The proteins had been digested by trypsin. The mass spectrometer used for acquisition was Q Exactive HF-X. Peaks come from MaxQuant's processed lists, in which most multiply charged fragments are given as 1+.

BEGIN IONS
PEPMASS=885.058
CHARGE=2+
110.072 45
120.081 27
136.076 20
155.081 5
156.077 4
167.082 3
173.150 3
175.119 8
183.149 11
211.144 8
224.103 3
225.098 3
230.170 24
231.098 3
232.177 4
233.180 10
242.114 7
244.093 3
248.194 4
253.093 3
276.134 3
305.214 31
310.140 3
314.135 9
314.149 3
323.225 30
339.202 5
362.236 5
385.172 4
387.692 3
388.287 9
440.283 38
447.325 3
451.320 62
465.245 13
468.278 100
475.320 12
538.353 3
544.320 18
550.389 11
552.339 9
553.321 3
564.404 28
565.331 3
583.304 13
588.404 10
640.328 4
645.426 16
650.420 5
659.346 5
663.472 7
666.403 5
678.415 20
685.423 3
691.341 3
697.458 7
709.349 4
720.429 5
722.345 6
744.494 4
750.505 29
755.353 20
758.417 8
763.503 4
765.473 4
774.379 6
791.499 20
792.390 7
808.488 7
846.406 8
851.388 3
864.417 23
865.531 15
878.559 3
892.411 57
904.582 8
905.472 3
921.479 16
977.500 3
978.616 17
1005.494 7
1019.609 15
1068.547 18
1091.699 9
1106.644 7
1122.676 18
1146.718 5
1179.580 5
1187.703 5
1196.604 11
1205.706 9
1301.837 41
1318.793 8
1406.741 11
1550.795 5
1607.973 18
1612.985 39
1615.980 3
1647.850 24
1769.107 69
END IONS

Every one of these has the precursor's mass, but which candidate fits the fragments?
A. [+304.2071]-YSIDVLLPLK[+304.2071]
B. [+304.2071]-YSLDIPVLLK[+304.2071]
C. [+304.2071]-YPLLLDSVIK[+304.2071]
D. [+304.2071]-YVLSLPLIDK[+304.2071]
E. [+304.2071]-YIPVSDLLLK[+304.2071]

Candidate C. Matched b and y ion counts: 6 for A, 6 for B, 17 for C, 4 for D and 8 for E.

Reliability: 99%
Peak labels:
ion	m/z
b1	468.28
precursor	1769.11
y1	451.32
y9	1301.84
a1	440.28
whole tag	305.21
y4	750.51
y2	564.40
b3	678.42
immonium Y	136.08
b4	791.50
y6	978.62
y5	865.53
b6	1019.61
y7	1091.70
b8	1205.71
int. PLLLD	552.34
b5	904.58
b9	1318.79
b7	1106.64
y3	663.47
a3	650.42
b8-H2O	1187.70
a4	763.50
b2	565.33